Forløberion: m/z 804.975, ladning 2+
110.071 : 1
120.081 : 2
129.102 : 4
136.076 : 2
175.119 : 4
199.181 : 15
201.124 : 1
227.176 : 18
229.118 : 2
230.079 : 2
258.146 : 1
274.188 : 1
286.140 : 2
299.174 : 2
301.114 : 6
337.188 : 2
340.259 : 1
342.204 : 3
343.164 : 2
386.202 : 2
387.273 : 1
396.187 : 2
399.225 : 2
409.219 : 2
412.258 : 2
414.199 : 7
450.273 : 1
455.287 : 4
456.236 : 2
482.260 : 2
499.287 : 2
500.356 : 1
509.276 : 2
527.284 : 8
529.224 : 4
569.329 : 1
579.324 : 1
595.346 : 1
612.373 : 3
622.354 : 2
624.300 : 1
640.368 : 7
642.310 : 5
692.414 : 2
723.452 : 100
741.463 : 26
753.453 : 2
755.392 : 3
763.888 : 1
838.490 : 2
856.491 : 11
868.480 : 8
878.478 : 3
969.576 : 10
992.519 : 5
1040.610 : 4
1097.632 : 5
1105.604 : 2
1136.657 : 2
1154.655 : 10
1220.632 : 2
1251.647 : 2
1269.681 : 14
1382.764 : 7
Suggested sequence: LLLDGGAIDP[Oxidation]QLIVR [moderate, 75%]
Precursor neutral mass: 1607.935 Da
Matched peaks:
741.46: y6
227.18: b2
199.18: a2
1269.68: y12
856.49: y7
1154.66: y11
969.58: y8
868.48: b9
640.37: b7
1382.76: y13
301.11: int. DGGA
1097.63: y10
455.29: b4
1040.61: y9
175.12: y1
342.20: int. LLD
612.37: a7
622.35: b7-H2O
399.23: int. LLDG
230.08: int. DGG
753.45: b8
286.14: int. LDG
343.16: int. LDGG
299.17: int. GGAI
229.12: int. LD
387.27: y3
340.26: b3
201.12: int. LD-CO
274.19: y2
569.33: b6
500.36: y4

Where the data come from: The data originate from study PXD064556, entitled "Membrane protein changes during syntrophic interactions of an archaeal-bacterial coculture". Organisms in this study: Nitratidesulfovibrio vulgaris str. Hildenborough and Methanococcus maripaludis S2. The proteins underwent trypsin digestion. For these measurements the instrument was Orbitrap Exploris 480 and fragmentation was done by HCD.